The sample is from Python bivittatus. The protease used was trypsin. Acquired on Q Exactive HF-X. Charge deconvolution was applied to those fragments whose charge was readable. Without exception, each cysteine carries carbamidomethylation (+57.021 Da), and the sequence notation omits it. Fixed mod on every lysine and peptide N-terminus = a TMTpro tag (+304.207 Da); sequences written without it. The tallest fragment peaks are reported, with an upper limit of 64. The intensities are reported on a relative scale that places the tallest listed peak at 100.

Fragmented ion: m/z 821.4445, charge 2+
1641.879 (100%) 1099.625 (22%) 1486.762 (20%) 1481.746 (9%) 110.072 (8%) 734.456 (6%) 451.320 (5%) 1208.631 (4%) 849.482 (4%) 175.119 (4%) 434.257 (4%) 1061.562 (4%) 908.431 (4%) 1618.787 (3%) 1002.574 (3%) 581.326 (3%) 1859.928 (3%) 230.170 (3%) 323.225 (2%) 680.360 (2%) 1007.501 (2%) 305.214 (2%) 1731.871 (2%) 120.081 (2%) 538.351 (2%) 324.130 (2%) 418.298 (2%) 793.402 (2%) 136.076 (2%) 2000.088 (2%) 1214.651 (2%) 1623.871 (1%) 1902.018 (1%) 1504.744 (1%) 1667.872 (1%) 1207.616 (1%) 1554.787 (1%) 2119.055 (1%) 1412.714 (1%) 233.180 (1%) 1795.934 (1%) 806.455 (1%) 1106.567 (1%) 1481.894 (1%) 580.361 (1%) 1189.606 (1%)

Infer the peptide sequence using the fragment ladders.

Precursor m/z = 821.4445, charge = 2+, neutral mass = 1640.874 Da.

y series, C-terminal residue first, counted from water plus a proton (19.018):
y1 175.119: +156.101 = R
y 734.456: +559.337 = a gap, not read here
y 849.482: +115.026 = D
y 1061.562: +212.080 = tentatively D + P, order unknown
y 1208.631: +147.069 = F
Remainder from the last y ion to MH+: 433.25 = E with the terminal +304.21

The b ladder begins at 1.007 (a proton) and is read from the N-terminus:
b1 434.257: +433.250 = E with the terminal +304.21
b2 581.326: +147.069 = F
b4 793.402: +212.076 = tentatively D + P, order unknown
b5 908.431: +115.029 = D
b6 1007.501: +99.070 = V
b7 1106.567: +99.066 = V
b8 1207.616: +101.049 = T
From the last b ion to the whole peptide (MH+ - H2O): 416.26 = a gap, not read here

Given the precursor mass, the b ion at 1207.616 and the y ion at 175.119 break bonds that are 260.15 apart: tentatively F + L/I, order unknown

The steps fix EF{212.076}DVVT{260.15}R, where a mass stands for residues that they leave open.

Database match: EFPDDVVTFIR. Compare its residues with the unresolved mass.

- PD: calculated 212.080, observed 212.076
- FI: calculated 260.152, observed 260.15
Its calculated mass is 1640.873 Da, and the precursor gives 1640.874.

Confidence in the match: 0.99
Peaks accounted for:
  120.081 imm F
  175.119 y1
  305.214 cleaved tag
  434.257 b1
  581.326 b2
  734.456 y6
  793.402 b4
  849.482 y7
  908.431 b5
  1007.501 b6
  1061.562 y9
  1106.567 b7
  1189.606 b8-H2O
  1207.616 b8
  1208.631 y10
  1641.879 precursor